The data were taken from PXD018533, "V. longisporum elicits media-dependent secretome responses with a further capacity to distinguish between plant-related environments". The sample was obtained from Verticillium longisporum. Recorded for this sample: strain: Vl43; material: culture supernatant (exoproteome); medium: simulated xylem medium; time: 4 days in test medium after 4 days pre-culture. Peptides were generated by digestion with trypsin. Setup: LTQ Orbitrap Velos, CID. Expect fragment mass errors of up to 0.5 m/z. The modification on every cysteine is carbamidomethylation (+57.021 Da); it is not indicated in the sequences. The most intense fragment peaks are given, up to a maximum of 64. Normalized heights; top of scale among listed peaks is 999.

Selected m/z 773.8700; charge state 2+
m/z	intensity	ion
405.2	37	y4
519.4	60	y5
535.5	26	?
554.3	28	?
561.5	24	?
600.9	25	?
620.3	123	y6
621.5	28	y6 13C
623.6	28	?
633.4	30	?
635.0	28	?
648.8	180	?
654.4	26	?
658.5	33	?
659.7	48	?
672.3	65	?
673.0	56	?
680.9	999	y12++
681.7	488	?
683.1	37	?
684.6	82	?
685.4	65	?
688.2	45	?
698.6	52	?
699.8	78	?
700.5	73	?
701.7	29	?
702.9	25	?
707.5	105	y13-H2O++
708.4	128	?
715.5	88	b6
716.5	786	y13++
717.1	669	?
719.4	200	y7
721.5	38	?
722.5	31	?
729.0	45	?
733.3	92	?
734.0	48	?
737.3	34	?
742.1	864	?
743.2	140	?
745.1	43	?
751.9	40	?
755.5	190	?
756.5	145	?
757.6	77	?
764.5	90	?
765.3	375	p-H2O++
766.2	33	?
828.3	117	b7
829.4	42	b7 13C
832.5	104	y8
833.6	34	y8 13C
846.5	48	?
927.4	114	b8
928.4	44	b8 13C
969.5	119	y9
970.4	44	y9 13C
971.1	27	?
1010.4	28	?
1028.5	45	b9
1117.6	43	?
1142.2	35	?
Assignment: DAPM(+15.99)FHIVTNGNSK
Match probability: 0.99
Modifications: oxidation on M4
Molecular formula: C66H103N19O22S
Calculated monoisotopic mass: 1545.7246 Da
Explained intensity: 44%
Cleavages seen: 8 of 13
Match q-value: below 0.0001
Residues the ladder does not order: P3-F5, G11-K14